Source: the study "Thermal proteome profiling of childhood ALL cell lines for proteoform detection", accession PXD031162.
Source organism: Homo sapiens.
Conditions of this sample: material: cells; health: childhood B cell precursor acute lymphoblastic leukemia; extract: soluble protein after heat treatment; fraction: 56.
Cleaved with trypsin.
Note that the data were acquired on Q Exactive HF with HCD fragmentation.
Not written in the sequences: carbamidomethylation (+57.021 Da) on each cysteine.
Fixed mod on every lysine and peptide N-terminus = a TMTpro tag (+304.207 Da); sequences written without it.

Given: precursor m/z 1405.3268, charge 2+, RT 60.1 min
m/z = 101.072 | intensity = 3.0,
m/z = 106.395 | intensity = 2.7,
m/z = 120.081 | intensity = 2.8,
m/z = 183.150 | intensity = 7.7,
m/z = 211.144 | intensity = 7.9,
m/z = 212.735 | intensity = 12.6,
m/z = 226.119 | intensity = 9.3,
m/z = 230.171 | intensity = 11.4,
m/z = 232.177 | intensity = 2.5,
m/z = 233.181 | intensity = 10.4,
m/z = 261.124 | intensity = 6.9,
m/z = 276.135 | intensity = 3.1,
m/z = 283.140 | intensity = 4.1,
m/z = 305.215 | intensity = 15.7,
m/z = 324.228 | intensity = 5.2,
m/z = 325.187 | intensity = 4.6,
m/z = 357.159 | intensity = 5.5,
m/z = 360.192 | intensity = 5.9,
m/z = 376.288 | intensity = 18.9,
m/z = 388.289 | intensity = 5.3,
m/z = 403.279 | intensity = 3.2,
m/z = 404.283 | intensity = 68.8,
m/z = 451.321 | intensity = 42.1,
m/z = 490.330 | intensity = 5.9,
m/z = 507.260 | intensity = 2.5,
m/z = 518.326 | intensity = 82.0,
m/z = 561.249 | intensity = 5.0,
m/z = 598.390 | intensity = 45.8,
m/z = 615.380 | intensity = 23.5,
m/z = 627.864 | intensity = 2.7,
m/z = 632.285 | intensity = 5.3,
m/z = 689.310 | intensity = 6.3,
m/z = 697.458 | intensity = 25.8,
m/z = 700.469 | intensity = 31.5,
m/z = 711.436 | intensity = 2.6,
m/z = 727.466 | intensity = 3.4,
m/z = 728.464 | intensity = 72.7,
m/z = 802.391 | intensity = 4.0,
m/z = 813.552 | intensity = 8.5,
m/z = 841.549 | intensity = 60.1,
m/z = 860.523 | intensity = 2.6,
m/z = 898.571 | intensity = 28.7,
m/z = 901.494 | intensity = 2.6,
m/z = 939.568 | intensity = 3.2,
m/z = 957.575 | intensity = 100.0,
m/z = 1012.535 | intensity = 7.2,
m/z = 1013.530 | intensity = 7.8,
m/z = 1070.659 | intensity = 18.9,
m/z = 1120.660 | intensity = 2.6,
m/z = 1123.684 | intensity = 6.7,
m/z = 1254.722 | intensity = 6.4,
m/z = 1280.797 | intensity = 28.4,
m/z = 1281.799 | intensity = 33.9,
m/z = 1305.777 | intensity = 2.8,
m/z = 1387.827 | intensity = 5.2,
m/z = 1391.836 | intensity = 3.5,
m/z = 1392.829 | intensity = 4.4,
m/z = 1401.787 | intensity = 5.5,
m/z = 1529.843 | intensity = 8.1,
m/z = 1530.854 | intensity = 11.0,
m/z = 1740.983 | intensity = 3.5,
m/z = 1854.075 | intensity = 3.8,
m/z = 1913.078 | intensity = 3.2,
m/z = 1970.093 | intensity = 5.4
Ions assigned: 451.321 y1, 598.390 y2, 697.458 y3, 860.523 y4, 957.575 y5, 1070.659 y6, 1280.797 y8, 404.283 b1, 518.326 b2, 615.380 b3, 728.464 b4, 841.549 b5, 898.571 b6, 1123.684 b8, 1254.722 b9, 1401.787 b10, 1529.843 b11, 1391.836 y9-NH3, 711.436 b4-NH3, 376.288 a1, 490.330 a2, 700.469 a4, 813.552 a5, 183.150 int PI-CO, 211.144 int PI, 226.119 int PQ, 261.124 int PY, 276.135 int FQ, 283.140 int GPQ, 324.228 int PIL, 325.187 int NPI, 357.159 int PQM, 360.192 int PYV, 507.260 int PYVF, 632.285 int PQMFQ, 101.072 imm(Q), 120.081 imm(F), 305.215 intact tag, 1281.799 y8 iso1, 1392.829 y9-NH3 iso1, 1530.854 b11 iso1
Proposed peptide: VNPILGPQMFQPILPYVFK
Conf.: 99%
Runners-up: -
Chemical formula: C124[13C]14H215N25[15N]4O30S | Calculated monoisotopic mass: 2808.6261 Da | Precursor mass error: +4.6 ppm | Protein match: Importin-11 (IPO11, Q9UI26) | Position in protein: 758-776 | Order taken from the database: P7-Q8, P12-I13